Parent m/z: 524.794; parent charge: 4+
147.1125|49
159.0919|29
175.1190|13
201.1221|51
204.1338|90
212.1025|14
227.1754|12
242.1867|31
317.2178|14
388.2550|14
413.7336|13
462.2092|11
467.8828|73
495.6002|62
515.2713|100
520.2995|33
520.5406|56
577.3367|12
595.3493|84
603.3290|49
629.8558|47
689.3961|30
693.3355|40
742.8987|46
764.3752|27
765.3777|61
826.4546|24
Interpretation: QELKIPEGYVLHAMVAIGK, probability 0.90
Mods: none
Formula: C96H158N24O26S
Share of listed intensity explained: 52%
Source protein: Oxidoreductase (Nitroreductase family) (PP_4588, Q88E78)
Location: 145-163
Neutral mass: 2095.147 Da
Matched peaks:
ion	m/z
y1	147.1125
y2	204.1338
int. LK	242.1867
y3	317.2178
y4	388.2550
y8++	413.7336
y14+++	495.6002
parent-NH3++++	520.5406
b5-NH3	595.3493
y12++	629.8558
y7	689.3961
y14++	742.8987
y8	826.4546

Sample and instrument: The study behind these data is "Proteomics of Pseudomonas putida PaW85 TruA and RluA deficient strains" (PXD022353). The sample was sourced from Pseudomonas putida KT2440. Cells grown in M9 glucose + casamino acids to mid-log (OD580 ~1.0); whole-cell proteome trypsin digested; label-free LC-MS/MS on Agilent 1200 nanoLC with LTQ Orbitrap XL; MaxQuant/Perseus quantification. The sample: strain: PaW85 (KT2440 isogenic); material: whole cells; genotype: truA deletion; medium: M9 glucose + casamino acids; time: mid-log phase. Digestion of the proteins employed trypsin. The peptides were measured on LTQ Orbitrap XL.